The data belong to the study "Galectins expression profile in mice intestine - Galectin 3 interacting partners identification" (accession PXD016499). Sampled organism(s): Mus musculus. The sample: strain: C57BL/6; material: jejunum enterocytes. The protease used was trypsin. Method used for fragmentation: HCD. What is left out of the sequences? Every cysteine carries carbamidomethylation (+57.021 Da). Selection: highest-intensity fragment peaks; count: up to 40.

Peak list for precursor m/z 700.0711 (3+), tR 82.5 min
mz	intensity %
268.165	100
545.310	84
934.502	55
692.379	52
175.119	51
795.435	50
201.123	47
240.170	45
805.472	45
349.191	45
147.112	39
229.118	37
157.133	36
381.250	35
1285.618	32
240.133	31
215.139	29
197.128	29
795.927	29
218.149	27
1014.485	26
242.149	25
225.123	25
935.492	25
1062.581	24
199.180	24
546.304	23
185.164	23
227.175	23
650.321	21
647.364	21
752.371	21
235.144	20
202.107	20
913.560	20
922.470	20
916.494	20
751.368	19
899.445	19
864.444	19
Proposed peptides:
* [+26.0157]-IQLKPTSIEKEIFPVMAK	85%
* something else	15%
Precursor mass error: +0.3 ppm
Explained intensity: 56%
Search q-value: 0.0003
From protein: Mannose-1-phosphate guanylyltransferase catalytic subunit beta (Gmppb, Q8BTZ7)
Protein positions: 186-203
Observed mass: 2097.191 Da
Order not fixed by the main ion series: I1-Q2, P5-E9, P14-V15
Fragment ions: {"y1": 147.11, "int. PV": 197.13, "y2-NH3": 201.12, "y2": 218.15, "a2": 240.17, "int. QL": 242.15, "b2": 268.17, "y3": 349.19, "b3": 381.25, "y5": 545.31, "b11^2": 647.36, "y6": 692.38, "y14^2": 795.44, "y7": 805.47, "y8-H2O": 916.49, "y8": 934.50, "y9": 1062.58}